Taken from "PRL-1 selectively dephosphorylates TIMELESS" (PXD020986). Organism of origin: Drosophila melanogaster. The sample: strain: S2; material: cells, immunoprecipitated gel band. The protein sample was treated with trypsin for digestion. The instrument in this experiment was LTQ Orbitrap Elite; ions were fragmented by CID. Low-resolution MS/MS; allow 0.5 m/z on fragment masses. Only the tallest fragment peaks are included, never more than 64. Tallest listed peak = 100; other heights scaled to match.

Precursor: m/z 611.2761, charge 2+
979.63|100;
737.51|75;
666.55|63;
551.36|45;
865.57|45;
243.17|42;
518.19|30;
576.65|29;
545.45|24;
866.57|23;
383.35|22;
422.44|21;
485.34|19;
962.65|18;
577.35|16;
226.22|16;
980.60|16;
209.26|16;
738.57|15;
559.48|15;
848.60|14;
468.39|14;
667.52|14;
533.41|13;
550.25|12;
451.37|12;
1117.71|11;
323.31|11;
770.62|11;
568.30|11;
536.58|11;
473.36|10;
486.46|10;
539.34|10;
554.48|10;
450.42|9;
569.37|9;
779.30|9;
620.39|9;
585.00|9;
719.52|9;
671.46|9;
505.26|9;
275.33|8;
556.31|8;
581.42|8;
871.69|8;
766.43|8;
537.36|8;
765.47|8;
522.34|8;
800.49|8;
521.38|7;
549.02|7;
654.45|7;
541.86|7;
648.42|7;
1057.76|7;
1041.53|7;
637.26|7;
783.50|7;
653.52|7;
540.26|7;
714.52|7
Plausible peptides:
1. NQNQADEFQK (99%)
Mods: none
Formula: C50H76N16O20
Theoretical neutral mass: 1220.5422 Da
Precursor mass error: -3.7 ppm
Backbone bonds with an ion: 8 of 9
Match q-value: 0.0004
Protein's organism: Drosophila melanogaster
Observed mass: 1220.538 Da
Residues the ladder does not order: Q9-K10
Annotated peaks:
mz,ion
275.33,y(2)
422.44,y(3)
551.36,y(4)
666.55,y(5)
737.51,y(6)
865.57,y(7)
979.63,y(8)
554.48,y(9)++
243.17,b(2)
485.34,b(4)
556.31,b(5)
671.46,b(6)
800.49,b(7)
533.41,y(4)-H2O
648.42,y(5)-H2O
719.52,y(6)-H2O
226.22,b(2)-NH3
468.39,b(4)-NH3
539.34,b(5)-NH3
653.52,b(6)-H2O
654.45,b(6)-NH3
783.50,b(7)-NH3
667.52,y(5) 13C
738.57,y(6) 13C
866.57,y(7) 13C
980.60,y(8) 13C